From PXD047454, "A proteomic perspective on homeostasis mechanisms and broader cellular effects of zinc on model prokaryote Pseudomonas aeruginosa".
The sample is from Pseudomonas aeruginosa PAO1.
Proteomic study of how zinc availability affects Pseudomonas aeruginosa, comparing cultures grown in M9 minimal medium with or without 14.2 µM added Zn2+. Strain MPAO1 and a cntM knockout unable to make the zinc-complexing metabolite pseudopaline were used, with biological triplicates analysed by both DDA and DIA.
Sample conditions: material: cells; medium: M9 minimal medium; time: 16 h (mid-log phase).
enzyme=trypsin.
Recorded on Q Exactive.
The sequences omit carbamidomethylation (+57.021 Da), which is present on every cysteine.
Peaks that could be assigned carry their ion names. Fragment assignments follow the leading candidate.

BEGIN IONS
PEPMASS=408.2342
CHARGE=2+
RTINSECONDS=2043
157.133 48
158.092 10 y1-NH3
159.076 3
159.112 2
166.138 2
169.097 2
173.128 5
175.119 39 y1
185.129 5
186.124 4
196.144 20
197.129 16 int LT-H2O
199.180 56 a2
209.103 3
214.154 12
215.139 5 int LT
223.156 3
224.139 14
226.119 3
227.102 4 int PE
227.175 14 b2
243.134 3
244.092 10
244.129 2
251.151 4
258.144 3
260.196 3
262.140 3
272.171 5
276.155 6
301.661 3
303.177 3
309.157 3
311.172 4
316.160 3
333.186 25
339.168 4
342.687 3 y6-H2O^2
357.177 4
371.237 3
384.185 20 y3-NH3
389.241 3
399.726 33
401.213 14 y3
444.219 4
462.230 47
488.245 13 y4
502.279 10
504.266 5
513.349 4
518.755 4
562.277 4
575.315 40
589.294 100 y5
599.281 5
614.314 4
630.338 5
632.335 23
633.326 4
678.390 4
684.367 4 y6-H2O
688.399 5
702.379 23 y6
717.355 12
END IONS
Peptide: ILTSPER
Est. probability: 98%
Formula: C35H62N10O12 | Mass error: -1.2 ppm | Matched intensity: 43% | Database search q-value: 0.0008 | Organism: Pseudomonas aeruginosa | Order not fixed by the main ion series: P5-E6